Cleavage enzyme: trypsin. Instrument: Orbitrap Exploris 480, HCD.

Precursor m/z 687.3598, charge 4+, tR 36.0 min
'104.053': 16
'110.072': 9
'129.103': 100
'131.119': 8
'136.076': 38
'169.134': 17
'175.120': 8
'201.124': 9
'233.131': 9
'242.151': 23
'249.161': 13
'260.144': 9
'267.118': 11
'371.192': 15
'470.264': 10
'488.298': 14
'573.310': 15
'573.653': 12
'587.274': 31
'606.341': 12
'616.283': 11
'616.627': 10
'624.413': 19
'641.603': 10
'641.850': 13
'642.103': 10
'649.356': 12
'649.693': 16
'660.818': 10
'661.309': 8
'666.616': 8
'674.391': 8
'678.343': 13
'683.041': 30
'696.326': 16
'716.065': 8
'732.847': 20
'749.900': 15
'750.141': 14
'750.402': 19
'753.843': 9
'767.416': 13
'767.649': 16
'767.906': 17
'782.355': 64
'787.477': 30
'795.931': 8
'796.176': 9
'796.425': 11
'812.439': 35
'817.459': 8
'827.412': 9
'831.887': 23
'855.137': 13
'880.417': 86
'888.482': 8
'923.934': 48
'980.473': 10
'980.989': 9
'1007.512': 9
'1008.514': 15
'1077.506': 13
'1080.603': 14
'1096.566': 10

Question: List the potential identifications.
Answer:
* LQIGLVYISPVGDAGWSYSHDQGRK [0.99]

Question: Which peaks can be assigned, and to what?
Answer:
| m/z | ion |
|---|---|
| 129.103 | y1-18 |
| 880.417 | y16^2 |
| 782.355 | y14^2 |
| 923.934 | y17^2 |
| 136.076 | immonium Y |
| 587.274 | y16^3 |
| 787.477 | b7 |
| 242.151 | b2 |
| 831.887 | y15^2 |
| 624.413 | b6 |
| 696.326 | y12^2 |
| 488.298 | y4 |
| 1077.506 | y9 |
| 616.283 | y17^3 |
| 660.818 | y11^2 |
| 980.473 | y18^2 |
| 753.843 | y13^2 |
| 110.072 | immonium H |
| 201.124 | int. IS |
| 827.412 | y7 |

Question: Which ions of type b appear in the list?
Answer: b2, b6 and b7.

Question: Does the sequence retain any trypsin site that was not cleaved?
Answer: Cleavage was missed after R24, for a total of 1.